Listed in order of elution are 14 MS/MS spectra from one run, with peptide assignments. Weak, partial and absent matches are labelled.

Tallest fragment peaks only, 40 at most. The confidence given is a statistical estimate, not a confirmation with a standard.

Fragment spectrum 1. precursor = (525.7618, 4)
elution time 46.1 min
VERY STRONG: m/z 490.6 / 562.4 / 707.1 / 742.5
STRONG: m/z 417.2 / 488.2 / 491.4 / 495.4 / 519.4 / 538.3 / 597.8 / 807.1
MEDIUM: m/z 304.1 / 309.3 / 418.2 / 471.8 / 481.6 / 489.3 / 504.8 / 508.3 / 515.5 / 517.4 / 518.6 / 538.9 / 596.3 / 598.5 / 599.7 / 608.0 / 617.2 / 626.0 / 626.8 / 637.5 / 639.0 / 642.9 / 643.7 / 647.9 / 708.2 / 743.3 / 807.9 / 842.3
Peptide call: [+57.0215]-AAWGKIGGHGAEYGAEALER (very low, 25%); else AAWGKIGGH[+57.0215]GAEYGAEALER (very low, 10%)
Fragment matches (first sequence): y2+ = 304.1, y5++ = 309.3, y3+ = 417.2, y3+ 13C = 418.2, y4+ = 488.2, y4+ 13C = 489.3, b15+++ = 495.4, y9++ = 519.4, y5+ = 617.2, b19+++ or y12-H2O++ = 642.9, b14++ = 707.1, b15++ = 742.5, b16++ = 807.1, b17++ = 842.3

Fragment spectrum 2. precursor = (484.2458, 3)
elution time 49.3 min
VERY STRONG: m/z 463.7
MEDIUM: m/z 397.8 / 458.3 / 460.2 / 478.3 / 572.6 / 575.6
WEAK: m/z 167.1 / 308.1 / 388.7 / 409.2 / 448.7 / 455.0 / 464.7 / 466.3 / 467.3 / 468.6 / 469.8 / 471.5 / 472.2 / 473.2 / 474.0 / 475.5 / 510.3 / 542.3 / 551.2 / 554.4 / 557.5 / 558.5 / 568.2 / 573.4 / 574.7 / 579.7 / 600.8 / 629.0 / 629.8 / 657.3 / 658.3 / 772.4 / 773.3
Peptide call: [+57.0215]-HIGWKDFTAYR (low, 45%); else H[+57.0215]IGWKDFTAYR (very low, 25%)
Fragment matches (first sequence): b6++ = 397.8, b7++ = 471.5, y4+ = 510.3, b4+ = 551.2, b9++ = 557.5, y10++ = 629.0, y5+ = 657.3, y5+ 13C = 658.3, y6+ = 772.4, y6+ 13C = 773.3

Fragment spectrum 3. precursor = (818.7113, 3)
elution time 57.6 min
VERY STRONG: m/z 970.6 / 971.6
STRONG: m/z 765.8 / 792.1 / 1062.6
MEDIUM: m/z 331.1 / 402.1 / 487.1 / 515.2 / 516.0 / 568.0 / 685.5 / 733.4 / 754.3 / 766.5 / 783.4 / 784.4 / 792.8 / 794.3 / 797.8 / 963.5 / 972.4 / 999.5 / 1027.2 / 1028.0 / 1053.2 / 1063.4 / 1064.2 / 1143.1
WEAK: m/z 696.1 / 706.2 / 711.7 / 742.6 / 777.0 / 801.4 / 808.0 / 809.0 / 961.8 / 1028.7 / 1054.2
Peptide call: [+57.0215]-LC[+57.0215]AIPNLRENYGELADC[+57.0215]C[+57.0215]TK (low, 40%)
Fragment matches: b2+ = 331.1, b3+ = 402.1, b4+ = 515.2, y4+ = 568.0, y6+ = 754.3, b13++ = 794.3, y16++ = 970.6, y17++ = 1027.2, y9+ = 1053.2, y9+ 13C = 1054.2, y18++ = 1062.6

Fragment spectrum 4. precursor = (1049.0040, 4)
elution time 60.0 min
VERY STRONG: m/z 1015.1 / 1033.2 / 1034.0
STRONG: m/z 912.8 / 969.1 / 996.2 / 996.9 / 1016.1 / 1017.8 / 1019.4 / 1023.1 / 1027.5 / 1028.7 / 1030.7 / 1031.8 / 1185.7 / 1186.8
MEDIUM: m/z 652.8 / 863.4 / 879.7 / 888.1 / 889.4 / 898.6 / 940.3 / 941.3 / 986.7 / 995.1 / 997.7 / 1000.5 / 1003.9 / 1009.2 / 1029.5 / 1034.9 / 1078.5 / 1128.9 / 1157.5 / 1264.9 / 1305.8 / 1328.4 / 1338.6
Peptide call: [+57.0215]-RPPDAGGC[+57.0215]LHADTDM[+15.9949]GVLC[+57.0215]PTGC[+57.0215]TLQQTLLNQERPIK (very low, 25%); else RPPDAGGC[+57.0215]LH[+57.0215]ADTDM[+15.9949]GVLC[+57.0215]PTGC[+57.0215]TLQQTLLNQERPIK (very low, 5%)
Fragment matches (first sequence): b12++ = 652.8, b17++ = 912.8, b18++ = 969.1, b27+++ = 995.1, y17++ = 1000.5, y19++ = 1128.9, y20++ = 1185.7, y23-H2O++ = 1328.4

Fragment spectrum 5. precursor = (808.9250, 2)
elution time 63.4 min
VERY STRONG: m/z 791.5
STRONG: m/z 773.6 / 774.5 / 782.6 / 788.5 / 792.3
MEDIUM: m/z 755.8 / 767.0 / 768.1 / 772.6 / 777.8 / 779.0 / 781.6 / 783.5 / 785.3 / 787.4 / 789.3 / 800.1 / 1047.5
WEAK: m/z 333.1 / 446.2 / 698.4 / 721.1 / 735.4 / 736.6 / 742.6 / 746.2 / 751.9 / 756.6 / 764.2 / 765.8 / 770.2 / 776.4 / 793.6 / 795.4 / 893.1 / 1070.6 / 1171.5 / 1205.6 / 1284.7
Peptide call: [+57.0215]-LAAVDATMNQVLASR (very low, 35%)
Fragment matches: y3+ = 333.1, y4+ = 446.2, y7+ = 787.4, precursor-H2O++ = 800.1, b11+ = 1171.5, y11+ = 1205.6, b12+ = 1284.7

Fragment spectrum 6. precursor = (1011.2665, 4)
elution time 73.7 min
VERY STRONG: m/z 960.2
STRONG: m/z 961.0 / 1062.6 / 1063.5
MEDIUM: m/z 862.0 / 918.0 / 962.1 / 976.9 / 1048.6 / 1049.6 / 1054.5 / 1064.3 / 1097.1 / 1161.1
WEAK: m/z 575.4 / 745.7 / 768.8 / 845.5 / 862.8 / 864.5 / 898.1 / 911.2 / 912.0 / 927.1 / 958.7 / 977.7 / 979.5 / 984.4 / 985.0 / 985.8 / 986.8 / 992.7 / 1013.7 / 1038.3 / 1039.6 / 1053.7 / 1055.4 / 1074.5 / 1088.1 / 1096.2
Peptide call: not identified

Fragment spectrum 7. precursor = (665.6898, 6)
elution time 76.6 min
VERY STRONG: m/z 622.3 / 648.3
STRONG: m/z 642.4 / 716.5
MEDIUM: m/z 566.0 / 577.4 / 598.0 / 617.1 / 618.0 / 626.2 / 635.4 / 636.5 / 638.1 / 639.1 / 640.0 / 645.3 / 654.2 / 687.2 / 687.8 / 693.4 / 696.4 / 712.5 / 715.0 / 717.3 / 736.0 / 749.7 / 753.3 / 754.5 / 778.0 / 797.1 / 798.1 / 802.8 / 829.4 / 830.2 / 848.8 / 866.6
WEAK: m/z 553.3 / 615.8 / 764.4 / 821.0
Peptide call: none found

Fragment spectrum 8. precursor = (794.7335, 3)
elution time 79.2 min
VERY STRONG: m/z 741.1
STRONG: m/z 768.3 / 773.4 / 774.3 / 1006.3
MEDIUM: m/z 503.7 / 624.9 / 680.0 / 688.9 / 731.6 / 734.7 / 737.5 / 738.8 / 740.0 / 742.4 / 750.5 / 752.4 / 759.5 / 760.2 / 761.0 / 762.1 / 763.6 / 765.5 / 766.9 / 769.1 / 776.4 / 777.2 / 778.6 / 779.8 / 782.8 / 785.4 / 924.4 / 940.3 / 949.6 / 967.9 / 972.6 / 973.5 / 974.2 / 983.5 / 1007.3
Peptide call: [+57.0215]-SAEKEISLWFQPEELVEYK (very low, 35%)
Fragment matches: b10++ = 624.9, b11++ = 688.9, y11++ = 734.7, b12++ = 737.5, a7+ = 774.3, b16++ = 972.6, y8+ = 1006.3, y8+ 13C = 1007.3

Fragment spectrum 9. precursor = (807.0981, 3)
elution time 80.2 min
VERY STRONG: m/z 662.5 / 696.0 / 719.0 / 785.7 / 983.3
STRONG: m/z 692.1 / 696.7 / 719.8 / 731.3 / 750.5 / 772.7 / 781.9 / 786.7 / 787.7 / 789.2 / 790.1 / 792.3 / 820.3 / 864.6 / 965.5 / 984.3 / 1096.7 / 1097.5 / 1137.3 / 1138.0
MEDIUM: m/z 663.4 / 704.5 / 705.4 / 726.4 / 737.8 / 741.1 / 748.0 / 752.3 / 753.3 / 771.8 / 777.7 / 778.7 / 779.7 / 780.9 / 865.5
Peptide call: [+57.0215]-KLLVDSQLLQQLYQDSDDLK (very low, 30%)
Fragment matches: b11++ = 662.5, y6+ = 692.1, b12++ = 719.0, y13++ = 790.1, y7+ = 820.3, b14++ = 864.6, b16++ = 965.5, y8+ = 983.3, y8+ 13C = 984.3, b19++ = 1137.3

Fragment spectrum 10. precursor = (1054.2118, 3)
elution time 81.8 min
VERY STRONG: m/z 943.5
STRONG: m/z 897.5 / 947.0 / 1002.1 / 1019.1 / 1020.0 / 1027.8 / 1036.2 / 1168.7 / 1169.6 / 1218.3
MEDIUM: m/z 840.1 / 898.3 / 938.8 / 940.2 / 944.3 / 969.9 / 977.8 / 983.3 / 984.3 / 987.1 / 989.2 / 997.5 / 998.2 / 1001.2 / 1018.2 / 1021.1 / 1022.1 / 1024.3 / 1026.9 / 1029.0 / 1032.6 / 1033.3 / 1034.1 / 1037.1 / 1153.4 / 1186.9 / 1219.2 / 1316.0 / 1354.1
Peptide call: VIQLGTLVDNLTVDPATGDILAGC[+57.0215]HPNPMK selected as M+1 (high, 85%)
Fragment matches: y16++ = 840.1, y17++ = 897.5, y8+ = 940.2, y18++ = 947.0, y19++ = 997.5, y22++ = 1168.7, y23++ = 1218.3, y26++ = 1354.1

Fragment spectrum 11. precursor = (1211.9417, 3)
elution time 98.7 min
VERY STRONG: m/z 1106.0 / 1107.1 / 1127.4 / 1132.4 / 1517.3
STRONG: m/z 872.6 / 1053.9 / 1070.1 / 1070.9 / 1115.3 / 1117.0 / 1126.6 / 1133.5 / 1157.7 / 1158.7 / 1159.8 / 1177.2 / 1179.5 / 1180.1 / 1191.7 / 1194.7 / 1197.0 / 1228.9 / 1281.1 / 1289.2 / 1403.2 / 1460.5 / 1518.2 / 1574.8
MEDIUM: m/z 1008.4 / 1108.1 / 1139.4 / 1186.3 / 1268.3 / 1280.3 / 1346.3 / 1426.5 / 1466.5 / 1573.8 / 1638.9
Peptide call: SSIAELNNNIQSVSDTSSVTFQ[+0.9840]YLTLLKDMWK (very low, 30%); else SSIAELNNN[+0.9840]IQSVSDTSSVTFQYLTLLKDMWK (very low, 5%)
Fragment matches (first sequence): y19++ = 1132.4, y23++ = 1346.3, y24++ = 1403.2, y25++ = 1460.5, y26++ = 1517.3, y27++ = 1573.8

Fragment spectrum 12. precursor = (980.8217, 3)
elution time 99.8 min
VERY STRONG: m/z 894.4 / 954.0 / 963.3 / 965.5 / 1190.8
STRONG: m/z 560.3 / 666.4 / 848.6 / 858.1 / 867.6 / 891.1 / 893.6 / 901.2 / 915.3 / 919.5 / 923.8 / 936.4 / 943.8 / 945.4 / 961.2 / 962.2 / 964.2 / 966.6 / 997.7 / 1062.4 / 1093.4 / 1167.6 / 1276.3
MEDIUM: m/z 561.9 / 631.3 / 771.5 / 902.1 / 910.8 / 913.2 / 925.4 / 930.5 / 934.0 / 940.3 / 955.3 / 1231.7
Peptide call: LLTMEINPDYAAITQQMLDFAGLQDK selected as M+1 (very low, 35%)
Fragment matches: y5+ = 560.3, y6+ = 631.3, y8+ = 893.6, b21++ or b10+ = 1190.8

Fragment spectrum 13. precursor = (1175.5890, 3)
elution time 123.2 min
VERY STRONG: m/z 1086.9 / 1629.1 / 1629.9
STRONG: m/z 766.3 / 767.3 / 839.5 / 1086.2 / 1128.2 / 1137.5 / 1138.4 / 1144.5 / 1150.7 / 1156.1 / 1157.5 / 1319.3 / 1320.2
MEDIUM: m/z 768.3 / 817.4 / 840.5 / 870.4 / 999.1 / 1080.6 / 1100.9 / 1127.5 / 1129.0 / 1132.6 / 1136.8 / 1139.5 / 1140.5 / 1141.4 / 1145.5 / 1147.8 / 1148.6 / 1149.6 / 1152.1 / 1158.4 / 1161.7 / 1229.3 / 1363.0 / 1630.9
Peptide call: [+57.0215]-PNPSC[+57.0215]TSSPGPLPEEIRNLLADVETFVADTLK (low, 40%)
Fragment matches: b8-H2O+ = 870.4, y30+++ = 1086.2, y20++ = 1137.5, b21++ = 1144.5, y24++ = 1319.3, y25++ = 1363.0, y30++ = 1629.1

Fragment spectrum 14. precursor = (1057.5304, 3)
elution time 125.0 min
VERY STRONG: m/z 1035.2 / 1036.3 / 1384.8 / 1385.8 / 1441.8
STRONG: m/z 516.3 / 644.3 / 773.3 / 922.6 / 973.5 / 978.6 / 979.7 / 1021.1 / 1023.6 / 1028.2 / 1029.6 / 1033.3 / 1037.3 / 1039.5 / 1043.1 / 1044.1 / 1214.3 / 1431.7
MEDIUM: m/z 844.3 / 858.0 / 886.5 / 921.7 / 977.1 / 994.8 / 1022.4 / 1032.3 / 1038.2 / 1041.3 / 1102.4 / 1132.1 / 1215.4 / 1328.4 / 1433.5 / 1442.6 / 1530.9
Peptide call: [+57.0215]-SQDDEIGDGTTGVVVLAGALLEEAEQLLDR (very low, 30%)
Fragment matches: y4+ = 516.3, y5+ = 644.3, y6+ = 773.3, y7+ = 844.3, b17++ = 858.0, b18++ = 886.5, b19++ = 921.7, y8+ = 973.5, b20++ = 978.6, b21++ = 1035.2, y9+ = 1102.4, b26++ = 1328.4, b27++ = 1384.8, b14+ = 1431.7

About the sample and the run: Protein digestion was performed with trypsin. Which fragmentation method? CID. Expect fragment mass errors of up to 0.5 m/z.